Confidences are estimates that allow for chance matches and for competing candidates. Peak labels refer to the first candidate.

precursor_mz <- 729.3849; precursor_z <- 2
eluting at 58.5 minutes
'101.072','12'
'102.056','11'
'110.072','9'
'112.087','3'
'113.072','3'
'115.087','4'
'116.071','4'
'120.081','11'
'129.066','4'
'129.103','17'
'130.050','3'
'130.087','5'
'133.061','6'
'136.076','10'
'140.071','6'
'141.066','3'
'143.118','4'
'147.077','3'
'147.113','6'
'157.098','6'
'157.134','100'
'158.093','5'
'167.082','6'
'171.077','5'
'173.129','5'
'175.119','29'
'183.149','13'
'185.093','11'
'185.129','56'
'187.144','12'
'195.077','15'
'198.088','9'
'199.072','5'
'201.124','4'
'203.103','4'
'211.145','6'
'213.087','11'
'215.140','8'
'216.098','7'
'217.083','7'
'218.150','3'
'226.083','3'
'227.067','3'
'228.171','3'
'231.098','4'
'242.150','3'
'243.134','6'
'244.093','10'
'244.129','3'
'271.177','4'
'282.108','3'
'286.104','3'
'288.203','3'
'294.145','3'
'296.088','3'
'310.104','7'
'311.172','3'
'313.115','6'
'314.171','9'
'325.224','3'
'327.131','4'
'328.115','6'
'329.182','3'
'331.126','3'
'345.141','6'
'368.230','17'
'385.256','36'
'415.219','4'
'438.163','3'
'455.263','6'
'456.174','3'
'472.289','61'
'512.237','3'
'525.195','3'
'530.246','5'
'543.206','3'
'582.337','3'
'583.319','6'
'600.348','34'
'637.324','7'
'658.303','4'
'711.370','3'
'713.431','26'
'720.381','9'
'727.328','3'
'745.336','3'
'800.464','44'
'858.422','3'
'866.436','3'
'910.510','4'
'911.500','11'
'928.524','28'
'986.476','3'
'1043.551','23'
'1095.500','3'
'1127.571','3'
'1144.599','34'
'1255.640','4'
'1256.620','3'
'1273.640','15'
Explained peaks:
* 175.119 = y1
* 288.203 = y2
* 385.256 = y3
* 472.289 = y4
* 600.348 = y5
* 713.431 = y6
* 800.464 = y7
* 928.524 = y8
* 1043.551 = y9
* 1144.599 = y10
* 1273.640 = y11
* 637.324 = y11++
* 185.129 = b2
* 314.171 = b3
* 415.219 = b4
* 530.246 = b5
* 658.303 = b6
* 745.336 = b7
* 858.422 = b8
* 986.476 = b9
* 158.093 = y1-NH3
* 271.177 = y2-NH3
* 368.230 = y3-NH3
* 455.263 = y4-NH3
* 582.337 = y5-H2O
* 583.319 = y5-NH3
* 910.510 = y8-H2O
* 911.500 = y8-NH3
* 1127.571 = y10-NH3
* 1255.640 = y11-H2O
* 1256.620 = y11-NH3
* 512.237 = b5-H2O
* 727.328 = b7-H2O
* 157.134 = a2
* 720.381 = parent-H2O++
* 157.098 = SP-CO internal
* 167.082 = SP-H2O internal
* 173.129 = SL-CO internal
* 183.149 = PL-CO internal
* 185.093 = SP internal
* 198.088 = QS-H2O internal
* 199.072 = TD-H2O internal
* 201.124 = SL internal
* 203.103 = ET-CO internal
* 211.145 = PL internal
* 213.087 = ET-H2O internal
* 215.140 = LE-CO internal
* 216.098 = QS internal
* 217.083 = TD internal
* 231.098 = ET internal
* 242.150 = LQ internal
* 243.134 = LE internal
* 244.093 = DQ internal
* 311.172 = QSL-H2O internal
* 313.115 = DQS-H2O internal
* 327.131 = TDQ-H2O internal
* 329.182 = QSL internal
* 331.126 = DQS internal
* 345.141 = TDQ internal
* 101.072 = imm(Q)
* 102.056 = imm(E)
* 112.087 = imm(R-NH3)
First choice: ALETDQSLQSPLR (very strong)
Formula: C61H104N18O23; Calculated mass: 1456.7522 Da; Explained intensity: 80%; Bond coverage: 11 of 12; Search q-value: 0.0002; Neutral mass: 1456.755 Da; Order taken from the database: A1-L2

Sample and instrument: Organism: Brugia malayi. Sample conditions: material: microfilariae; time: microfilariae; treatment: PNGase F deglycosylation in 18O water; extract: total tryptic peptides (no enrichment). Proteins were subjected to digestion with trypsin. The peptide ions were fragmented by HCD; the mass spectrometer was Q Exactive.